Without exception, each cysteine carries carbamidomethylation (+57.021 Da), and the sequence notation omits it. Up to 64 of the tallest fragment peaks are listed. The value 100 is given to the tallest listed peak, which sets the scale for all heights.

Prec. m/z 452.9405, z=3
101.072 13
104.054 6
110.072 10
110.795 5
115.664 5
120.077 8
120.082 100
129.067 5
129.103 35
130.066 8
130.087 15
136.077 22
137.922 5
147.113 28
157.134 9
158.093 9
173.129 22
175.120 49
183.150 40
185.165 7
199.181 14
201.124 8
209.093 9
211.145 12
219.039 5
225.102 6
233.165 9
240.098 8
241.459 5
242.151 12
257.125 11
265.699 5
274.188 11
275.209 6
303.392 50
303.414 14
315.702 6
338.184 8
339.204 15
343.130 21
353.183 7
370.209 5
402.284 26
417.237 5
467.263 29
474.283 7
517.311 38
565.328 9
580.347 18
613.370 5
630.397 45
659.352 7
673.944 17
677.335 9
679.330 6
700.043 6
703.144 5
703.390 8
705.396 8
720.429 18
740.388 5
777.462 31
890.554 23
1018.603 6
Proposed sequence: PIQQLFLDKVR
Chance of being right: 0.99
Mods: none
Elemental formula: C63H105N17O16
Explained intensity: 52%
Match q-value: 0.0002
Protein match: ATP synthase-coupling factor 6, mitochondrial (ATPsynCF6, Q24407)
Position in protein: 34-44
Protein's organism: Drosophila melanogaster
Observed mass: 1355.800 Da
Order not fixed by the main ion series: P1-I2
Fragment ions:
  101.072 imm(Q)
  120.082 imm(F)
  158.093 y_1-17
  175.120 y_1
  183.150 a_2
  211.145 b_2
  242.151 internal-IQ
  257.125 internal-QQ
  274.188 y_2
  315.702 y_5^2+
  339.204 b_3
  370.209 internal-IQQ
  402.284 y_3
  467.263 b_4
  517.311 y_4
  565.328 y_9-17^2+
  580.347 b_5
  613.370 y_5-17
  630.397 y_5
  777.462 y_6
  890.554 y_7
  1018.603 y_8

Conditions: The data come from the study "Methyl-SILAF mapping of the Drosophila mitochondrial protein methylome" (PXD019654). Biological source: Drosophila melanogaster. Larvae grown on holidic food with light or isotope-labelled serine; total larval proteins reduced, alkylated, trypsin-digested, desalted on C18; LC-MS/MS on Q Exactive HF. Protein digestion was performed with trypsin. Fragmentation method: HCD.